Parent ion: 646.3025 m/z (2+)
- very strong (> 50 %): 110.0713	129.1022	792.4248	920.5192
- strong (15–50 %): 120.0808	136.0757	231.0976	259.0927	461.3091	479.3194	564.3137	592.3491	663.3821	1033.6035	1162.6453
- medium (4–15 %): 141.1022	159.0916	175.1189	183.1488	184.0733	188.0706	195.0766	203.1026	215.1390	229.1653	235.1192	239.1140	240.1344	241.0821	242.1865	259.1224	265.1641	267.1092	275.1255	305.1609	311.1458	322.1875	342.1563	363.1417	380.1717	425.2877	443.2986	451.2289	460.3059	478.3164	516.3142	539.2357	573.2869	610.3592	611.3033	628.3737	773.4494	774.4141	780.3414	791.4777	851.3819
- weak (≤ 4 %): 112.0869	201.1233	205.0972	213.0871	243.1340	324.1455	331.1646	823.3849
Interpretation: HENWVNAVHW (confidence 99%)
Calculated mass: 1290.5894 Da; Mass error: +0.8 ppm; Bond coverage: 5 of 9; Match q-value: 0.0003; Protein match: Elongator complex protein 2 (ELP2, Q6IA86); Order not fixed by the main ion series: H1-E2, N3-N6
Matched peaks:
  110.0713 immonium H
  159.0916 immonium W
  205.0972 y1
  239.1140 a2
  267.1092 b2
  324.1455 y2-H2O
  342.1563 y2
  363.1417 b3-H2O
  780.3414 b6
  823.3849 a7
  851.3819 b7
Likely also present: EELKEVIERF, 2+, precursor 646.35. Ions: b2 259.0927, y2 322.1875, y3 451.2289, y4 564.3137, y5 663.3821, y6 792.4248, y7 920.5192, y8 1033.6035, y9 1162.6453

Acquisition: Sample organism: Homo sapiens. Enzyme field: none; sample not digested. Instrument of acquisition: orbitrap.